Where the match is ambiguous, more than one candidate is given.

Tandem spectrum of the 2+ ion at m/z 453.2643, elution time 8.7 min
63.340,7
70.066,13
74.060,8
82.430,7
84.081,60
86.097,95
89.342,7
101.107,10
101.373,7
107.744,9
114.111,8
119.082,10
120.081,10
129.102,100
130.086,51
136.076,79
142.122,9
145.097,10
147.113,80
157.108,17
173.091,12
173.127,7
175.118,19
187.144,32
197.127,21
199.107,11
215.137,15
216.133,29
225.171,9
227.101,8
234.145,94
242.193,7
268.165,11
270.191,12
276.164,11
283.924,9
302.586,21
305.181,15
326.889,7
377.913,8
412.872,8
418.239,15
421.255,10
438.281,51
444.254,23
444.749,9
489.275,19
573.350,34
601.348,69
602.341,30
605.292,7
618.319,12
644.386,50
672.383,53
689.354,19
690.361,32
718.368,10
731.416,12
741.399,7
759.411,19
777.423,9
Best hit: RLPAYASK
Confidence in the match: 0.99
Mods: none
Theoretical neutral mass: 904.5131 Da
Error: +1.1 ppm
Intensity explained: 68%
Bonds covered: 5 of 7
Order taken from the database: R1-L2, P3-A4
Ion assignments:
63.340,7 ?
70.066,13 P immonium
74.060,8 ?
82.430,7 ?
84.081,60 K-17 immonium
86.097,95 L/I immonium
89.342,7 ?
101.107,10 K immonium
101.373,7 ?
107.744,9 ?
114.111,8 ?
119.082,10 ?
120.081,10 ?
129.102,100 y1-18
130.086,51 y1-17
136.076,79 Y immonium
142.122,9 ?
145.097,10 ?
147.113,80 y1
157.108,17 ?
173.091,12 ?
173.127,7 ?
175.118,19 ?
187.144,32 ?
197.127,21 ?
199.107,11 ?
215.137,15 ?
216.133,29 y2-18
225.171,9 ?
227.101,8 ?
234.145,94 y2
242.193,7 a2
268.165,11 ?
270.191,12 b2
276.164,11 ?
283.924,9 ?
302.586,21 ?
305.181,15 y3
326.889,7 ?
377.913,8 ?
412.872,8 ?
418.239,15 ?
421.255,10 b4-17
438.281,51 b4
444.254,23 precursor-18^2
444.749,9 precursor-17^2
489.275,19 ?
573.350,34 a5
601.348,69 b5
602.341,30 ?
605.292,7 ?
618.319,12 y6-18
644.386,50 a6
672.383,53 b6
689.354,19 ?
690.361,32 ?
718.368,10 ?
731.416,12 y7-18
741.399,7 b7-18
759.411,19 b7
777.423,9 ?

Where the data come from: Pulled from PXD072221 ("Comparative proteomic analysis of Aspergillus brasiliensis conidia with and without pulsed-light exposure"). In terms of species, the sample is from Aspergillus brasiliensis CBS 101740. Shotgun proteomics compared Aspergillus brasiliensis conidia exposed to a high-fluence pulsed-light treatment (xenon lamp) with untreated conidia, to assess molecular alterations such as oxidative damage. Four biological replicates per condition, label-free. Experimental condition: strain: CBS 101740; material: conidia; treatment: untreated control; dose: 0 J/cm2. Proteins were cut into peptides with trypsin. What were the spectra measured on? Q Exactive HF.